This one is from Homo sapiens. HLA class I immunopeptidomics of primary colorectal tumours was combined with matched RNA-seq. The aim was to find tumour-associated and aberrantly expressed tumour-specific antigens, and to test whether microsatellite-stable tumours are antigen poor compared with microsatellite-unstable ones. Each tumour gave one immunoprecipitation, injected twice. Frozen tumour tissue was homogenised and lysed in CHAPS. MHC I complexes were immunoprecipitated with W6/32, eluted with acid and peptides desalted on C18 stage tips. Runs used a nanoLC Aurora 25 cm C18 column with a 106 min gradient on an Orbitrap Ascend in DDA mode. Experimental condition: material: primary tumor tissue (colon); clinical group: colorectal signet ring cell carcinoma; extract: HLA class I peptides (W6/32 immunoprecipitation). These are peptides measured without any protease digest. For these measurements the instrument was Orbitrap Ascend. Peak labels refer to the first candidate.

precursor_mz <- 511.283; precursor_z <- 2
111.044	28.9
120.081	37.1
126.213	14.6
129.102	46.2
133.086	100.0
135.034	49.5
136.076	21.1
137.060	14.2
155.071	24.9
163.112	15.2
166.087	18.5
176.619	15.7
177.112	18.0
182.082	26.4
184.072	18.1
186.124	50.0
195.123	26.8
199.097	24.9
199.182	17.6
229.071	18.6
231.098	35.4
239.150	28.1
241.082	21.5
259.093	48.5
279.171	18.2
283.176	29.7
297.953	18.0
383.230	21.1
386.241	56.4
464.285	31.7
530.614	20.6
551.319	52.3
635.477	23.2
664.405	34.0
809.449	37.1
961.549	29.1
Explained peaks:
- immonium F, 120.08
- y1, 166.09
- a2, 231.10
- b2-H2O, 241.08
- b2, 259.09
- y2, 279.17
- int. LSGK, 386.24
- y4, 464.29
- y5, 551.32
- y6, 664.41
Suggested sequence: EEVLSGKLF, probability 0.99
Elemental formula: C47H76N10O15 | Monoisotopic mass: 1020.5492 Da | Bonds covered: 6 of 8 | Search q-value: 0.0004 | Protein match: Fatty acyl-CoA reductase 1 (FAR1, Q8WVX9) | Position in protein: 57-65 | Protein's organism: Homo sapiens | Observed mass: 1020.551 Da | Order not fixed by the main ion series: G6-K7